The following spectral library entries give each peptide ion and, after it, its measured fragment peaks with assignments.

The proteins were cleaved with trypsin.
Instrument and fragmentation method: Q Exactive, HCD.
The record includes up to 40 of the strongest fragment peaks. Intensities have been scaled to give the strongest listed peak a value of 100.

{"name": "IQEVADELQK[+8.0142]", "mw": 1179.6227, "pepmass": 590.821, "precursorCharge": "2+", "mass": [101.072, 102.056, 110.072, 120.081, 129.103, 131.118, 136.076, 137.104, 137.117, 143.118, 155.128, 171.113, 183.113, 187.072, 200.140, 201.124, 208.097, 225.124, 240.097, 241.082, 242.150, 245.076, 258.109, 265.175, 266.159, 283.186, 316.114, 340.150, 371.193, 396.270, 525.257, 525.772, 640.339, 711.377, 798.398, 810.446, 913.426, 921.481, 939.487, 1050.519], "ab": [20, 12, 16, 12, 14, 90, 13, 12, 31, 17, 26, 12, 12, 14, 14, 17, 16, 42, 12, 12, 100, 15, 23, 16, 27, 26, 18, 15, 33, 28, 23, 19, 24, 57, 13, 44, 14, 16, 88, 23], "annotation": ["immonium Q", "immonium E", "", "", "", "", "", "", "y1-H2O", "int. VA-CO", "y1", "int. VA", "", "int. AD", "", "", "", "b2-NH3", "int. QE-H2O", "", "b2", "int. DE", "int. QE", "y2-H2O", "y2-NH3", "y2", "int. ADE", "", "b3", "y3", "", "", "y5", "y6", "", "y7", "", "y8-H2O", "y8", "y9-NH3"]}
Chance of being right: 0.99